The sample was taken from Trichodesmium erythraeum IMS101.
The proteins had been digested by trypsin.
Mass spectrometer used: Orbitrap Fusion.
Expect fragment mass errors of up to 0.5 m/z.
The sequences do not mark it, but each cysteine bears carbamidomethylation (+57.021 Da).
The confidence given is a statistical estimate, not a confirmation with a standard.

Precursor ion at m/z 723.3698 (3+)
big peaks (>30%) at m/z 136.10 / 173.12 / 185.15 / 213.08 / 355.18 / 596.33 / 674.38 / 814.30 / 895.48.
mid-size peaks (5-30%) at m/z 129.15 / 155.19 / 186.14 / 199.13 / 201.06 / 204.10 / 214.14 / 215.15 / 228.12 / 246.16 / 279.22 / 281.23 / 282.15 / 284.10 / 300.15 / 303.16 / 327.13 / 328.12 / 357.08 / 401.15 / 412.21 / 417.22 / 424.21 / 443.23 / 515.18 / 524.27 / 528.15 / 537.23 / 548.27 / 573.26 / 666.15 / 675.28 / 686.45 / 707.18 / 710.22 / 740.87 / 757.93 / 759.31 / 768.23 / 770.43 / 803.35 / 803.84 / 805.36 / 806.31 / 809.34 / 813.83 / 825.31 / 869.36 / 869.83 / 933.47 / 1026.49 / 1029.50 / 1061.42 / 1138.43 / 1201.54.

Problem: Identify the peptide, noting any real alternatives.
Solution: VLSIEPEKATFEEFMNVGK
Estimated confidence: 99%
Alternative assignments: none

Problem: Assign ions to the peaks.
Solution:
129.15	y1-H2O
185.15	a2
204.10	y2
213.08	b2
282.15	b3-H2O
300.15	b3
303.16	y3
417.22	y4
524.27	b5-H2O
548.27	y5
768.23	b7
814.30	y14^2
933.47	b16^2
1201.54	y10

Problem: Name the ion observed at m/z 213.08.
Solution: That peak, m/z 213.08, is b2: the first 2 residues (VL), charge 1+.

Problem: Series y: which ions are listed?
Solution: y2, y3, y4, y5, y10 and y14.